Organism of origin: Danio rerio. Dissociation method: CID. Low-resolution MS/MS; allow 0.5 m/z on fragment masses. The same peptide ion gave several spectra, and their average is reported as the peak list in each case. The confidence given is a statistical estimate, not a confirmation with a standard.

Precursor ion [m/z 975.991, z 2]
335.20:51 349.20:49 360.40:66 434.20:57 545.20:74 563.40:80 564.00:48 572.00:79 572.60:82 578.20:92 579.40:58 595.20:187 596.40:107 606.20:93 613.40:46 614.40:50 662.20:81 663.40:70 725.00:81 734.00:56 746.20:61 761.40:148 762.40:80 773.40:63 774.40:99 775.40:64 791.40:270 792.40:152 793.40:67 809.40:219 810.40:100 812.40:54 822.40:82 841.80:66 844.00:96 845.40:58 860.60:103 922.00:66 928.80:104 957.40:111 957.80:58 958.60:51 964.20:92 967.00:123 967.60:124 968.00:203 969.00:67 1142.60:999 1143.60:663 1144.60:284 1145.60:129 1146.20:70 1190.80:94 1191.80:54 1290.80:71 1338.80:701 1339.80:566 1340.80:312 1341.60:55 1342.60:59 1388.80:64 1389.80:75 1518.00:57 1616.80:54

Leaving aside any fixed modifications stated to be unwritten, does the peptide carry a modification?
Yes, carbamidomethylation on C16.

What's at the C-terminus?
Residue: arginine (R).

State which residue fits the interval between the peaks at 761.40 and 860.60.
The match is valine (V): gap 99.20, residue mass 99.07.

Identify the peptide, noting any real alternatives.
YTYGQPVPGQVVVEVC(cam)R (high)

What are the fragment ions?
| m/z | ion |
|---|---|
| 335.20 | y2 |
| 434.20 | y3 |
| 563.40 | y4 |
| 662.20 | y5 |
| 761.40 | y6 |
| 860.60 | y7 |
| 1142.60 | y10 |
| 572.00 | y10²⁺ |
| 1338.80 | y12 |
| 734.00 | y13²⁺ |
| 844.00 | y15²⁺ |
| 613.40 | b5 |
| 809.40 | b7 |
| 1388.80 | b13 |
| 1518.00 | b14 |
| 1616.80 | b15 |
| 545.20 | y4-H2O |
| 725.00 | y13-H2O²⁺ |
| 595.20 | b5-H2O |
| 791.40 | b7-H2O |
| 967.00 | precursor-H2O²⁺ |
| 762.40 | y6+i |
| 810.40 | b7+i |
| 1143.60 | y10+i |
| 1339.80 | y12+i |

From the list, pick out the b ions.
b5, b7, b13, b14 and b15.

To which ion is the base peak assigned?
The peak at m/z 1142.60 belongs to y10, i.e. the last 10 residues (PGQVVVEVCR), charge 1+.

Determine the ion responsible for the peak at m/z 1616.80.
m/z 1616.80: b15, the first 15 residues (YTYGQPVPGQVVVEV), charge 1+.

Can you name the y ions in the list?
y2, y3, y4, y5, y6, y7, y10, y12, y13 and y15.